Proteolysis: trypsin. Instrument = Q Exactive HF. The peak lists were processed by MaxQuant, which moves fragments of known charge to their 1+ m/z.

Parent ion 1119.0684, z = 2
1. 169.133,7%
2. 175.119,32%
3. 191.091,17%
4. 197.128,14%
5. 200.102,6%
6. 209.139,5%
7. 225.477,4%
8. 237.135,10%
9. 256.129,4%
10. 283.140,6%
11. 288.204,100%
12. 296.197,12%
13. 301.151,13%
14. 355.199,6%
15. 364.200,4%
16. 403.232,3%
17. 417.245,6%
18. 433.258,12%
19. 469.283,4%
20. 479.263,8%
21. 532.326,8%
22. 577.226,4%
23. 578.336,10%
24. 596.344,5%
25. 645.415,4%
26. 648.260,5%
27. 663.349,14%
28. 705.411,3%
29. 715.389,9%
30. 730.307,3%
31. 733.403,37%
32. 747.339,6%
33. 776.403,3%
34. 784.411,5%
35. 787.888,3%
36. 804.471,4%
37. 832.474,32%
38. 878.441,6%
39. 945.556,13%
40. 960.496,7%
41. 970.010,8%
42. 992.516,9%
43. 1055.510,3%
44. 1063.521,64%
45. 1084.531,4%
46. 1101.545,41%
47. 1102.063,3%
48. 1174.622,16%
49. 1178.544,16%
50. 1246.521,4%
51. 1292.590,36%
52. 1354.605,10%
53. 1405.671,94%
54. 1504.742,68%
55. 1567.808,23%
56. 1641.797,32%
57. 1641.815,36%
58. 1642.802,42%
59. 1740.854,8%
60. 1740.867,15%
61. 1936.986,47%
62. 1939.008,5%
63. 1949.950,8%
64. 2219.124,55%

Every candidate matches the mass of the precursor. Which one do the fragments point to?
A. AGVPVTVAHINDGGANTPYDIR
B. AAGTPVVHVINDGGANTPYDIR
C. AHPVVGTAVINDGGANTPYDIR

AAGTPVVHVINDGGANTPYDIR, option B.

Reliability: near certain, 99%
What each peak is: int PV-CO = 169.133, y1 = 175.119, int PV = 197.128, b3 = 200.102, int VH-CO = 209.139, int VH = 237.135, int GTP = 256.129, b4-H2O = 283.140, y2 = 288.204, int PVV = 296.197, b4 = 301.151, int GTPV = 355.199, y3 = 403.232, int PVVH = 433.258, b6-H2O = 479.263, int PVVHV = 532.326, b7-H2O = 578.336, b7 = 596.344, y5 = 663.349, b8-H2O = 715.389, b8 = 733.403, a9 = 804.471, b9 = 832.474, y7 = 878.441, b10 = 945.556, y18-NH3^2 = 960.496, y10 = 1063.521, b12 = 1174.622, y11 = 1178.544, y12 = 1292.590, y13 = 1405.671, y14 = 1504.742, y15 = 1641.797, y15 isotope = 1642.802, y16 = 1740.867, y18 = 1936.986, b20 = 1949.950